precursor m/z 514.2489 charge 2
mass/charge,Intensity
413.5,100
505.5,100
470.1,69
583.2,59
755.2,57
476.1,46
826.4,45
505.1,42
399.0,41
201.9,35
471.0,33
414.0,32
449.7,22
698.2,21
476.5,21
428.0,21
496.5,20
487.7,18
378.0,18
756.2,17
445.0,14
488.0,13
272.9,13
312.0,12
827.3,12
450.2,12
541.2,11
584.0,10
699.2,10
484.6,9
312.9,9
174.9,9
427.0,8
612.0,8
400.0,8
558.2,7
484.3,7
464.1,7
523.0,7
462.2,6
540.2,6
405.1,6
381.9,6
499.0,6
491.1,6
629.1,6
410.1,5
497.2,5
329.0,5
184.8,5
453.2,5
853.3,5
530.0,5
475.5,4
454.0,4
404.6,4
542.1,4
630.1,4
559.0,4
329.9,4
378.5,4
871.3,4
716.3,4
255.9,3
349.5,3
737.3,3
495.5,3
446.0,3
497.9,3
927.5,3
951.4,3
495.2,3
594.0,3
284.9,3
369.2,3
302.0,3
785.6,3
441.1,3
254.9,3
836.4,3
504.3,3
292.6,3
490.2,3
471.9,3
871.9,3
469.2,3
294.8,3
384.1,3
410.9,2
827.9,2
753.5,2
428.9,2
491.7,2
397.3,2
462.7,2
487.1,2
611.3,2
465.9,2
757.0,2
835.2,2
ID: SNAGDIASHR (prob. 99%)
Modified residues: none
Chemical formula: C40H66N16O16
Theoretical neutral mass: 1026.4843 Da
Backbone bonds with an ion: 6 of 9
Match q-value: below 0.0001
Order taken from the database: S1-N2, G4-D5, S8-H9
Peak labels: 174.9: y1 | 184.8: b2-NH3 | 201.9: b2 | 254.9: b3-H2O | 255.9: b3-NH3 | 272.9: b3 | 302.0: a4 | 312.0: y2 or b4-H2O | 378.0: y7++ | 399.0: y3 | 400.0: y3 13C | 413.5: y8++ | 427.0: b5-H2O | 428.0: b5-NH3 | 428.9: b5-NH3 13C | 445.0: b5 | 446.0: b5 13C | 470.1: y4 | 505.1: prec-H2O++ | 540.2: b6-H2O | 541.2: b6-NH3 | 542.1: b6-NH3 13C | 558.2: b6 | 583.2: y5 | 584.0: y5 13C | 612.0: b7-NH3 | 629.1: b7 | 698.2: y6 or b8-H2O | 737.3: y7-H2O | 755.2: y7 | 756.2: y7 13C | 826.4: y8 | 827.3: y8 13C | 835.2: b9-H2O | 853.3: b9

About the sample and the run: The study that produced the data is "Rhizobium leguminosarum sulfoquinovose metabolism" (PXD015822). In terms of species, the sample is from Rhizobium cf. leguminosarum. Conditions of this sample: material: whole cell lysate; treatment: sulfoquinovose. Protease for the digest: trypsin. MS2 spectra: CID, acquired on LTQ Orbitrap Elite. The fragment scans are low resolution (about ±0.5 m/z).